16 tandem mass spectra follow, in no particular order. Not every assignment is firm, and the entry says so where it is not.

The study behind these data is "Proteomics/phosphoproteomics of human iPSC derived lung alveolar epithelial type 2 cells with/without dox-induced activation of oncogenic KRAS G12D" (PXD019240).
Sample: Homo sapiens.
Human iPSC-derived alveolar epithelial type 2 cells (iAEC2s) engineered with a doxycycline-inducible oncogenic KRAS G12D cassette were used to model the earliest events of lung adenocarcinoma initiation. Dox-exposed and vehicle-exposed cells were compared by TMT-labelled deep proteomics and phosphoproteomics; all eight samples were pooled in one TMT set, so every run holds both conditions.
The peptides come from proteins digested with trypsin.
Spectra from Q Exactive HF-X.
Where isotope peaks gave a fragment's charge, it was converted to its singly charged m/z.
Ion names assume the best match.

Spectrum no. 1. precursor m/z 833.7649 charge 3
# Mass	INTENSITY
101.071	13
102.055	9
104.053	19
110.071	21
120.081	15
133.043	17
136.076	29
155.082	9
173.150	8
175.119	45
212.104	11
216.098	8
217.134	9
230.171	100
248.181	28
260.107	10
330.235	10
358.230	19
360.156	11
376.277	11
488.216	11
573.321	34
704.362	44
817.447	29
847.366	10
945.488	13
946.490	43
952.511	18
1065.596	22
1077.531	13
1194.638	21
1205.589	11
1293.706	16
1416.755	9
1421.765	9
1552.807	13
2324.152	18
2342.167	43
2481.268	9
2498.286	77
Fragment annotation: {"y(1) +R": 175.119, "y(6)": 952.511, "y(7) +L": 1065.596, "y(8) +E": 1194.638, "y(9) +V": 1293.706, "y(10) +Q": 1421.765, "y(11) +M": 1552.807, "b(1) +[+229.1629]-Q": 358.230, "b(3) +SQ": 573.321, "b(4) +M": 704.362, "b(5) +L": 817.447, "b(6) +E": 946.490, "b(7) +M": 1077.531, "b(8) +Q": 1205.589, "a(1)": 330.235, "parent": 2498.286, "internal SQ": 216.098, "internal QM": 260.107, "internal EMQV": 488.216, "immonium Q": 101.071, "immonium E": 102.055, "immonium M": 104.053, "cleaved tag": 230.171}
Assignment: [+229.1629]-QSQMLEMQVELSSMK[+229.1629]DR at M+1 [near certain, 99%]
Share of listed intensity explained: 69%
Bonds covered: 11 of 16

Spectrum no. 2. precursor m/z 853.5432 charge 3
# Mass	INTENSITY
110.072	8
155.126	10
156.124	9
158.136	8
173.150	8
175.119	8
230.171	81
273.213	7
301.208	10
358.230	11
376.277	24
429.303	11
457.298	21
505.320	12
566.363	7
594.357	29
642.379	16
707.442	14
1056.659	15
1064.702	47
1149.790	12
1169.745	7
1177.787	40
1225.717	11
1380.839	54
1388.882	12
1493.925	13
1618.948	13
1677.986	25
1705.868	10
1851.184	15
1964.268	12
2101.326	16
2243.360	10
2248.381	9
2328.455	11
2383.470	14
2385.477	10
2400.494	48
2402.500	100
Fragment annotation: {"y(1) +K[+229.1629]": 376.277, "y(2) +E": 505.320, "y(3) +H": 642.379, "y(5) +GK[+229.1629]": 1056.659, "y(6) +L": 1169.745, "y(8) +PN": 1380.839, "y(9) +L": 1493.925, "y(10) +K[+229.1629]": 1851.184, "y(11) +I": 1964.268, "y(12) +H": 2101.326, "b(1) +[+229.1629]-A": 301.208, "b(2) +G": 358.230, "b(3) +V": 457.298, "b(4) +H": 594.357, "b(5) +I": 707.442, "b(6) +K[+229.1629]": 1064.702, "b(7) +L": 1177.787, "b(9) +PN": 1388.882, "a(1)": 273.213, "a(3)": 429.303, "a(4)": 566.363, "a(7)": 1149.790, "immonium H": 110.072, "cleaved tag": 230.171}
Assignment: [+229.1629]-AGVHIK[+229.1629]LPNLGK[+229.1629]HEK[+229.1629] at M+1 [near certain, 99%]
Share of listed intensity explained: 62%
Bonds covered: 12 of 14

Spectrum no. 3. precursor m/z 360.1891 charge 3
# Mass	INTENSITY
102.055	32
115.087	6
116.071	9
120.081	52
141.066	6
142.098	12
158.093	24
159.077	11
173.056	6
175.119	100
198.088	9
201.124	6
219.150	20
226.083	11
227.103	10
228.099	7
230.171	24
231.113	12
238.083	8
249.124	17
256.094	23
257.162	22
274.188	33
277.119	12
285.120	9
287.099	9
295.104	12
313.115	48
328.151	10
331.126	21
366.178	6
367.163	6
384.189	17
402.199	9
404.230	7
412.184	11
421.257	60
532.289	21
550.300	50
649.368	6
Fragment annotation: {"y(1) +R": 175.119, "y(2) +V": 274.188, "y(3) +F": 421.257, "y(4) +E": 550.300, "y(5) +V": 649.368, "b(2) +DG": 173.056, "b(4) +TG": 331.126, "y(1)-NH3": 158.093, "y(2)-NH3": 257.162, "y(3)-NH3": 404.230, "y(4)-H2O": 532.289, "b(3)-H2O": 256.094, "b(4)-H2O": 313.115, "b(5)-H2O": 412.184, "internal GT-H2O": 141.066, "internal GT": 159.077, "internal EF-CO": 249.124, "internal EF": 277.119, "immonium E": 102.055, "immonium F": 120.081}
Assignment: DGTGVVEFVR [near certain, 99%]
Precursor error: -0.0 ppm
Share of listed intensity explained: 73%
Bonds covered: 7 of 9

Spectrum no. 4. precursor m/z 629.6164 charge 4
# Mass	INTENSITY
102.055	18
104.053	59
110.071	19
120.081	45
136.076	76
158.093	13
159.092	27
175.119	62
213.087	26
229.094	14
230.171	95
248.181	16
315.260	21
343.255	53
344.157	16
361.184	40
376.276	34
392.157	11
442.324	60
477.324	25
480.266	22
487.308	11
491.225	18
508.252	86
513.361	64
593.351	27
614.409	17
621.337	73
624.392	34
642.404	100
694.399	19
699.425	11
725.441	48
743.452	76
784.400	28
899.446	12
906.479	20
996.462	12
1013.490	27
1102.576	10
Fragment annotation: {"y(1) +K[+229.1629]": 376.276, "y(2) +T": 477.324, "y(3) +F": 624.392, "b(2) +[+229.1629]-SY": 480.266, "b(3) +L": 593.351, "b(4) +T": 694.399, "b(6) +PD": 906.479, "immonium E": 102.055, "immonium F": 120.081, "immonium Y": 136.076, "immonium W": 159.092, "cleaved tag": 230.171}
Assignment: [+229.1629]-SYLTPDLWK[+229.1629]ETVFTK[+229.1629] [very likely, 95%]
Precursor error: +0.9 ppm
Share of listed intensity explained: 31%
Bonds covered: 7 of 14

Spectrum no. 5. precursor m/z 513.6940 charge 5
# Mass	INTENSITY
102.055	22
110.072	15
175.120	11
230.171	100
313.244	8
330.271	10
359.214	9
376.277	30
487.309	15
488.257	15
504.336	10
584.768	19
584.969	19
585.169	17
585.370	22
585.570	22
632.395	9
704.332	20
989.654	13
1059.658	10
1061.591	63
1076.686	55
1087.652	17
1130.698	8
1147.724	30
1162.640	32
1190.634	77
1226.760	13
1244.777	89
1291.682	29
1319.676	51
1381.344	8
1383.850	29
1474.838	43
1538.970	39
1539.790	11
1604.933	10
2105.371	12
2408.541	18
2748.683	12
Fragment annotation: {"y(1) +K[+229.1629]": 376.277, "y(2) +Q": 504.336, "y(3) +Q": 632.395, "y(4) +K[+229.1629]": 989.654, "y(5) +S": 1076.686, "y(6) +A": 1147.724, "y(7) +P": 1244.777, "b(1) +[+229.1629]-E": 359.214, "b(2) +E": 488.257, "b(4) +TD": 704.332, "b(5) +K[+229.1629]": 1061.591, "b(6) +E": 1190.634, "b(7) +E": 1319.676, "y(2)-NH3": 487.309, "y(5)-NH3": 1059.658, "y(6)-NH3": 1130.698, "y(7)-H2O": 1226.760, "a(6)": 1162.640, "a(7)": 1291.682, "immonium E": 102.055, "cleaved tag": 230.171}
Assignment: [+229.1629]-EETDK[+229.1629]EEPASK[+229.1629]QQK[+229.1629] at M+1 [near certain, 99%]
Share of listed intensity explained: 67%
Bonds covered: 12 of 13

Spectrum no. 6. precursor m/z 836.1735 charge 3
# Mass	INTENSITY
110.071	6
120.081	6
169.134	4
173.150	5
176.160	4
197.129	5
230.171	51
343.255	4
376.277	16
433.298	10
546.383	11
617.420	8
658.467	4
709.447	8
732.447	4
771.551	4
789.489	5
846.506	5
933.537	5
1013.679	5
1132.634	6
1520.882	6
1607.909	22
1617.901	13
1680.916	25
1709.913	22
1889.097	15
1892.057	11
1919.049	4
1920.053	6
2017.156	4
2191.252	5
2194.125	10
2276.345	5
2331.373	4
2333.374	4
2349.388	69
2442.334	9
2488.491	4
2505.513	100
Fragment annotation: {"y(1) +K[+229.1629]": 376.277, "y(3) +QL": 617.420, "y(4) +D": 732.447, "b(2) +[+229.1629]-AK[+229.1629]": 658.467, "b(3) +L": 771.551, "b(5) +IE": 1013.679, "b(10)": 1889.097, "b(11) +Q": 2017.156, "parent": 2505.513, "cleaved tag": 230.171}
Assignment: [+229.1629]-AK[+229.1629]LIEC[+57.0215]GWK[+229.1629]DQLK[+229.1629] at M+1 [very likely, 90%]
Share of listed intensity explained: 41%
Bonds covered: 7 of 12

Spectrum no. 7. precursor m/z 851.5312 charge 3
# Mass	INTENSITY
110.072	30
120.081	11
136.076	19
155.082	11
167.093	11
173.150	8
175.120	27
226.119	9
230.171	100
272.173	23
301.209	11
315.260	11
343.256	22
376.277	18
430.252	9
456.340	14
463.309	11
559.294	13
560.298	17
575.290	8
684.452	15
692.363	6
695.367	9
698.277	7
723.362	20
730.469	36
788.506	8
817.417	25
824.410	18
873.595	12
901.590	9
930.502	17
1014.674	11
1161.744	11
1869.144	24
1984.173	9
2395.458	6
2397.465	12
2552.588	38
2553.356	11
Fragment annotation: {"y(1) +R": 175.120, "y(11)": 1869.144, "y(12) +N[+0.9840]": 1984.173, "b(1) +[+229.1629]-L": 343.256, "b(2) +I": 456.340, "b(4) +IN[+0.9840]": 684.452, "a(1)": 315.260, "parent": 2552.588, "immonium F": 120.081, "immonium Y": 136.076, "cleaved tag": 230.171}
Assignment: [+229.1629]-LIIN[+0.9840]SLYK[+229.1629]NK[+229.1629]EIFLR [likely, 80%]; or none of these [long shot, 20%]

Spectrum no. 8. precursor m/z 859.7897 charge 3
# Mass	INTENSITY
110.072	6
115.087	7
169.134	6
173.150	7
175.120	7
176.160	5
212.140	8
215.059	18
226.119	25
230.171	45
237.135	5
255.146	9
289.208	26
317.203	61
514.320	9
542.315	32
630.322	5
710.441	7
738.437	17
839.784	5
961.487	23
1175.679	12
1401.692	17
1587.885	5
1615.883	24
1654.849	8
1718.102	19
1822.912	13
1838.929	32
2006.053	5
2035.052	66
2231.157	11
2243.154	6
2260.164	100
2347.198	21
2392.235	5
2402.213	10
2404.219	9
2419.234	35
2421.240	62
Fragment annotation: {"y(1) +R": 175.120, "y(6)": 630.322, "y(9) +PPH": 961.487, "y(13)": 1401.692, "y(15) +PR": 1654.849, "y(17) +PS": 1838.929, "y(19) +PV": 2035.052, "y(21) +PQ": 2260.164, "b(1) +[+229.1629]-S": 317.203, "b(3) +PQ": 542.315, "b(5) +PV": 738.437, "b(9)": 1175.679, "b(13)": 1615.883, "y(2)-NH3": 255.146, "y(21)-NH3": 2243.154, "a(1)": 289.208, "a(3)": 514.320, "a(5)": 710.441, "a(13)": 1587.885, "internal PQ": 226.119, "immonium H": 110.072, "cleaved tag": 230.171}
Assignment: [+229.1629]-SPQPVPSPRPQSQPPHSSPSPR at M+1 [very likely, 90%]
Share of listed intensity explained: 68%
Bonds covered: 8 of 21

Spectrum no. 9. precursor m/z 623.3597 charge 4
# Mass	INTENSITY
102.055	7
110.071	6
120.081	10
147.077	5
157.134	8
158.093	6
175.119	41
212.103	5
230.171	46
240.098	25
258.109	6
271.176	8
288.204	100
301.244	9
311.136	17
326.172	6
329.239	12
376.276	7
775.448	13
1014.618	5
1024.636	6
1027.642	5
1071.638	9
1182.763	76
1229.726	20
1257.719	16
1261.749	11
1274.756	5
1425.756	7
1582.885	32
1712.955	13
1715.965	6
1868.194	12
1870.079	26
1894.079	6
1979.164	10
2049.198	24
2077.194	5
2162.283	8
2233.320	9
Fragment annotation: {"y(1) +R": 175.119, "y(7)": 775.448, "y(9) +K[+229.1629]E": 1261.749, "y(14)": 2049.198, "y(15) +I": 2162.283, "y(16) +A": 2233.320, "b(2) +EQ": 258.109, "y(1)-NH3": 158.093, "b(2)-H2O": 240.098, "b(3)-H2O": 311.136, "a(1)": 102.055, "immonium F": 120.081, "cleaved tag": 230.171}
Assignment: EQAIAMLK[+229.1629]DK[+229.1629]EPGSFIVR [very likely, 85%]; or none of these [long shot, 15%]
Precursor error: +0.6 ppm
Share of listed intensity explained: 34%
Bonds covered: 6 of 17

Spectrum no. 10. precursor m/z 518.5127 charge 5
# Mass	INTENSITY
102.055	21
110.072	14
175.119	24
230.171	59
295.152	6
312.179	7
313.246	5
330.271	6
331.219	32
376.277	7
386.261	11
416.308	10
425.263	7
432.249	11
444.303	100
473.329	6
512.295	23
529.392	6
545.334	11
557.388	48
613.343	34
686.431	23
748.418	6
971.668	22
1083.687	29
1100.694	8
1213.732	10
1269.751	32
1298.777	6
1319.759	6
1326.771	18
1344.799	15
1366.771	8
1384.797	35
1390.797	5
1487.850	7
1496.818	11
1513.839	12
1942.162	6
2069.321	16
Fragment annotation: {"y(1) +K[+229.1629]": 376.277, "y(8)": 1319.759, "y(9) +A": 1390.797, "y(10) +P": 1487.850, "y(12) +PK[+229.1629]": 1942.162, "b(2) +[+229.1629]-AM": 432.249, "b(3) +L": 545.334, "b(6) +TPK[+229.1629]": 1100.694, "immonium E": 102.055, "cleaved tag": 230.171}
Assignment: [+229.1629]-AMLTPK[+229.1629]PAGGDEK[+229.1629]DIK[+229.1629] at M+1 [very likely, 90%]
Share of listed intensity explained: 20%
Bonds covered: 7 of 15

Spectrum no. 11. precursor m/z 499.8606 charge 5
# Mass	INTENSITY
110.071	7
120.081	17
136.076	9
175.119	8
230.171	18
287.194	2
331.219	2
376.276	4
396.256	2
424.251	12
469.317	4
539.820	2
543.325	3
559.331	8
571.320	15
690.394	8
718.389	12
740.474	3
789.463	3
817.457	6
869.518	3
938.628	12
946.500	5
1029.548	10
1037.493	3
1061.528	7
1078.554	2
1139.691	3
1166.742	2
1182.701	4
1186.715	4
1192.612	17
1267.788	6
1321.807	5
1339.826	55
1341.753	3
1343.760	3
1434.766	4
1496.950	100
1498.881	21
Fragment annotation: {"y(1) +R": 175.119, "y(4) +K[+229.1629]HA": 740.474, "y(5) +E": 869.518, "y(6) +C[+57.0215]": 1029.548, "y(7) +Y": 1192.612, "b(1) +[+229.1629]-G": 287.194, "b(2) +H": 424.251, "b(3) +F": 571.320, "b(4) +F": 718.389, "b(5) +V": 817.457, "b(6) +E": 946.500, "b(7) +D": 1061.528, "a(2)": 396.256, "a(3)": 543.325, "a(4)": 690.394, "a(5)": 789.463, "immonium H": 110.071, "immonium F": 120.081, "immonium Y": 136.076, "cleaved tag": 230.171}
Assignment: [+229.1629]-GHFFVEDQIYC[+57.0215]EK[+229.1629]HAR at M+1 [near certain, 99%]
Share of listed intensity explained: 41%
Bonds covered: 12 of 15

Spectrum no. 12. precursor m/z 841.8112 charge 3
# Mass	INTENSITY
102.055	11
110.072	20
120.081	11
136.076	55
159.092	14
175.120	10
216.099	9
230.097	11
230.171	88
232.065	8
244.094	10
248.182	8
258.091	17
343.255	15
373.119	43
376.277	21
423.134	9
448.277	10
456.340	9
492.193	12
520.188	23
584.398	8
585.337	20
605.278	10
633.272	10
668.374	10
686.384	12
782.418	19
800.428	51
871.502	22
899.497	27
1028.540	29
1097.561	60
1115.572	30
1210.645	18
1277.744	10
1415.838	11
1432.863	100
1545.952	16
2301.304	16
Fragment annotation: {"y(1) +K[+229.1629]": 376.277, "b(1) +[+229.1629]-L": 343.255, "b(2) +I": 456.340, "b(3) +Q": 584.398, "immonium E": 102.055, "cleaved tag": 230.171}
Assignment: [+229.1629]-LIQLM[+15.9949]EEIMAEK[+229.1629]ENK[+229.1629] at M+1 [long shot, 25%]; or [+229.1629]-LIQLMEEIM[+15.9949]AEK[+229.1629]ENK[+229.1629] at M+1 [long shot, 20%]; or none of these [toss-up, 55%]

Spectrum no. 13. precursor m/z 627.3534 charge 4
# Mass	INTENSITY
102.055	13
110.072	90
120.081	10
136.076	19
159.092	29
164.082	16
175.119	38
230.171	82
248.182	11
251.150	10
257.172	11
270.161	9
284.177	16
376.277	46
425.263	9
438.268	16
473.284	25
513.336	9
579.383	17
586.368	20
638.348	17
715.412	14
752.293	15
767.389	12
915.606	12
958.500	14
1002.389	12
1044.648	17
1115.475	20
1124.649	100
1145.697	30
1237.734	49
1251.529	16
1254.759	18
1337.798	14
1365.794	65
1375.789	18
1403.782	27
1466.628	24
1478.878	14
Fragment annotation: {"y(1) +R": 175.119, "y(3) +LH": 425.263, "b(4)": 915.606, "b(5) +E": 1044.648, "b(6) +T": 1145.697, "immonium E": 102.055, "immonium H": 110.072, "immonium W": 159.092, "cleaved tag": 230.171}
Assignment: [+229.1629]-QSIK[+229.1629]ETPC[+57.0215]WIEIHLHR at M+1 [toss-up, 50%]; or none of these [toss-up, 50%]

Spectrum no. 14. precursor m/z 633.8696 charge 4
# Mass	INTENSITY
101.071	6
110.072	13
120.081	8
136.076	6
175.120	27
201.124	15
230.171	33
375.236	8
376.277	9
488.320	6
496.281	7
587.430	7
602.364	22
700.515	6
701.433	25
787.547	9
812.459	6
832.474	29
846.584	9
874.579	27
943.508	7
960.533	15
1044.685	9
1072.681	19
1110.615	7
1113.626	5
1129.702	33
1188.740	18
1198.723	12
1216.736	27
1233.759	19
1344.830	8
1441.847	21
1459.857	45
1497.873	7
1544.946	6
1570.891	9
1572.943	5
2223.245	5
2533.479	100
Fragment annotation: {"y(1) +R": 175.120, "y(3) +SL": 375.236, "y(4) +I": 488.320, "y(5) +N": 602.364, "y(6) +V": 701.433, "y(7) +M": 832.474, "y(8) +Q": 960.533, "b(9)": 1344.830, "b(10) +D": 1459.857, "b(11) +L": 1572.943, "y(8)-NH3": 943.508, "b(10)-H2O": 1441.847, "a(11)": 1544.946, "immonium Q": 101.071, "cleaved tag": 230.171}
Assignment: [+229.1629]-KISSPTGSK[+229.1629]DLQMVNISLR [likely, 75%]; or K[+229.1629]ISSPTGSK[+229.1629]DLQMVNISLR [long shot, 20%]

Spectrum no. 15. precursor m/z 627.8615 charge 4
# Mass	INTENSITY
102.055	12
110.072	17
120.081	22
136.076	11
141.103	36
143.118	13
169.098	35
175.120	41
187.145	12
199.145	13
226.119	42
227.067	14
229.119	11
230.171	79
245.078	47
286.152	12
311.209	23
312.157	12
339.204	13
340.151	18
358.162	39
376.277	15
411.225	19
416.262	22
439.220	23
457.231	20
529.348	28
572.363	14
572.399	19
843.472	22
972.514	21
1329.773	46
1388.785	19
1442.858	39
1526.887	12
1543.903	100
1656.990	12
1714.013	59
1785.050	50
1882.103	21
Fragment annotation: {"y(1) +R": 175.120, "y(3) +LQ": 416.262, "y(4) +I": 529.348, "y(7) +ANE": 843.472, "y(8) +E": 972.514, "y(9) +K[+229.1629]": 1329.773, "y(10) +L": 1442.858, "y(11) +T": 1543.903, "y(12) +I": 1656.990, "y(13) +G": 1714.013, "y(14) +A": 1785.050, "y(15) +P": 1882.103, "b(2) +ED": 245.078, "b(3) +L": 358.162, "b(4) +V": 457.231, "y(2)-NH3": 286.152, "y(11)-NH3": 1526.887, "b(2)-H2O": 227.067, "b(3)-H2O": 340.151, "b(4)-H2O": 439.220, "a(1)": 102.055, "internal AP-CO": 141.103, "internal AP": 169.098, "internal VV": 199.145, "internal PAG": 226.119, "internal DL": 229.119, "internal VAPA": 339.204, "internal TLK[+229.1629]": 572.399, "cleaved tag": 230.171}
Assignment: EDLVVAPAGITLK[+229.1629]EANEILQR [near certain, 99%]
Precursor error: +0.3 ppm
Share of listed intensity explained: 84%
Bonds covered: 15 of 20

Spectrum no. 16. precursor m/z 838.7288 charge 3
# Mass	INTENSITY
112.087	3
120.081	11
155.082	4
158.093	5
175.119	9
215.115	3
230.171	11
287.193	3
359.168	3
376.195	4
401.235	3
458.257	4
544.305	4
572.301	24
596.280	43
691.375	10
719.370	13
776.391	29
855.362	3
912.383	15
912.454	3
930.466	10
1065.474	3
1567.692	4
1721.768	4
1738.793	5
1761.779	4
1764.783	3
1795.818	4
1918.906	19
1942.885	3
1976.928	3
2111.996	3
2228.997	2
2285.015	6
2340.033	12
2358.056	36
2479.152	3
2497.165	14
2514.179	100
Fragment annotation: {"y(1) +R": 175.119, "y(4) +GSG": 376.195, "y(6) +GY": 596.280, "y(9) +GSD": 855.362, "y(10) +G": 912.383, "y(18)": 1738.793, "y(19) +G": 1795.818, "y(20) +F": 1942.885, "b(1) +[+229.1629]-G": 287.193, "b(3) +GG": 401.235, "b(4) +G": 458.257, "b(5) +N": 572.301, "b(6) +F": 719.370, "b(7) +G": 776.391, "b(9) +PG": 930.466, "b(19)": 1918.906, "y(1)-NH3": 158.093, "y(2)-NH3": 215.115, "y(4)-NH3": 359.168, "y(11)-NH3": 1065.474, "y(16)-NH3": 1567.692, "y(18)-NH3": 1721.768, "b(9)-H2O": 912.454, "a(5)": 544.305, "a(6)": 691.375, "parent": 2514.179, "internal GP": 155.082, "immonium R-NH3": 112.087, "immonium F": 120.081, "cleaved tag": 230.171}
Assignment: [+229.1629]-GGGGNFGPGPGSNFR[+14.0157]GGSDGYGSGR [very likely, 90%]
Precursor error: +0.4 ppm
Share of listed intensity explained: 81%
Bonds covered: 12 of 24